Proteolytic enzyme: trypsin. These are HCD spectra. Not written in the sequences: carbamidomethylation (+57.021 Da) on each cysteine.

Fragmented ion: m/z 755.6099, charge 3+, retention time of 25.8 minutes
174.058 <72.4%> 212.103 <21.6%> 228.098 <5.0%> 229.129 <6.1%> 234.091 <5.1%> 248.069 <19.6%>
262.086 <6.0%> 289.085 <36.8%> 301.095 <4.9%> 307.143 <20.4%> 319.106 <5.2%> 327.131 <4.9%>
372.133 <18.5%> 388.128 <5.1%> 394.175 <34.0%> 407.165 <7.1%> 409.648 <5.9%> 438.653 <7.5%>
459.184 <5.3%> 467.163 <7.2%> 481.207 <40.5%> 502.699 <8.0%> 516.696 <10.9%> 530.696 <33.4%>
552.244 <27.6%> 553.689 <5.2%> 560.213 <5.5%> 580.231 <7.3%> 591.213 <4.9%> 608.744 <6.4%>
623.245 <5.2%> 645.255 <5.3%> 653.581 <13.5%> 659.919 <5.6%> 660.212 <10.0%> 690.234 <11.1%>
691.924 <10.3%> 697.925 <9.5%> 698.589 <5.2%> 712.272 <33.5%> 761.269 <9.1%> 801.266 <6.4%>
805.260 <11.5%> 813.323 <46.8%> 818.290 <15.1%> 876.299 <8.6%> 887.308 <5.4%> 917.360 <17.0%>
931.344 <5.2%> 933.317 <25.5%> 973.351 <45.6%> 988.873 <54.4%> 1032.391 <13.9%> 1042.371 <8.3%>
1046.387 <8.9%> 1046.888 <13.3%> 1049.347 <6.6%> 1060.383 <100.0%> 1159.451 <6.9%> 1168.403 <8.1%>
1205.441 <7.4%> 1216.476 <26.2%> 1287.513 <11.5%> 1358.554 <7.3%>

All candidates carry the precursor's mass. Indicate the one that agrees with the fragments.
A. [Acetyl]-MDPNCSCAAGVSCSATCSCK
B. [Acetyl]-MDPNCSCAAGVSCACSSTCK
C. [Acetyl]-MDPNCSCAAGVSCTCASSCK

The answer is C. The number of matched b and y ions is 20 for A, 19 for B and 23 for C.

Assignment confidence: 99%
Ions assigned:
1060.383  y9
174.058  b1
988.873  y18++
813.323  y7
973.351  y8
481.207  y4
289.085  b2
394.175  y3
712.272  y6
530.696  y9++
552.244  y5
1216.476  y11
212.103  internal PN
307.143  y2
248.069  internal CS
372.133  internal PNC
1046.888  y19++ isotope
1287.513  y12
690.234  internal PNCSCA
660.212  b5
697.925  y19+++
1046.387  y19++
1042.371  y9-H2O
1205.441  b11
1358.554  y13
580.231  y10++
407.165  y7++
1159.451  y10
1049.347  b9
608.744  y11++
262.086  internal CT
319.106  internal SCA
931.344  y17-H2O++
234.091  internal CT-CO
301.095  internal SCA-H2O
327.131  internal DPN